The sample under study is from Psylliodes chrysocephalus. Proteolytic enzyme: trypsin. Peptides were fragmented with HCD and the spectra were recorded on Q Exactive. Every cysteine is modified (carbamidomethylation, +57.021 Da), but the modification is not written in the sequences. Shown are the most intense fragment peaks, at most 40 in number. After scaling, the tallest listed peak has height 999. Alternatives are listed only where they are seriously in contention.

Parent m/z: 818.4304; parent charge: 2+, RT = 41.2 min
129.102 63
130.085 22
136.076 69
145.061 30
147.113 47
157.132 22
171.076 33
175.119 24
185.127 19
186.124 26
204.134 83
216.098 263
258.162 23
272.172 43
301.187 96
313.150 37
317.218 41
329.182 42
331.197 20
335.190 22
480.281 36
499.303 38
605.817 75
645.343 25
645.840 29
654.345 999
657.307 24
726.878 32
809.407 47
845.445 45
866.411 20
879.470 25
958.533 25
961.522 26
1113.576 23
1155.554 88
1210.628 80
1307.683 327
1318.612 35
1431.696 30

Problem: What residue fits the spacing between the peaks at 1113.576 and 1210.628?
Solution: The separation is 97.052, consistent with proline (P) at residue mass 97.053.

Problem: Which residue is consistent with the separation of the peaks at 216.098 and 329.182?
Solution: Difference 113.084, in line with leucine or isoleucine (L/I) (residue mass 113.084).

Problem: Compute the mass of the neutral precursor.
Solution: A neutral mass of 1634.846 Da follows from (m/z − 1.00728) × 2.

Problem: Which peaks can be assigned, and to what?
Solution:
129.102	y1-H2O
130.085	y1-NH3
145.061	b2
147.113	y1
157.132	internal-AI-CO
185.127	internal-AI
216.098	b3
301.187	a4
329.182	b4
335.190	y3
605.817	y11++
645.343	y12-H2O++
645.840	y12-H2O++ isotope
654.345	y12++
879.470	y8
1113.576	y10
1210.628	y11
1307.683	y12

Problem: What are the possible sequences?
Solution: SGAIPPSFTTTIQSTK
Chance of being right: 0.99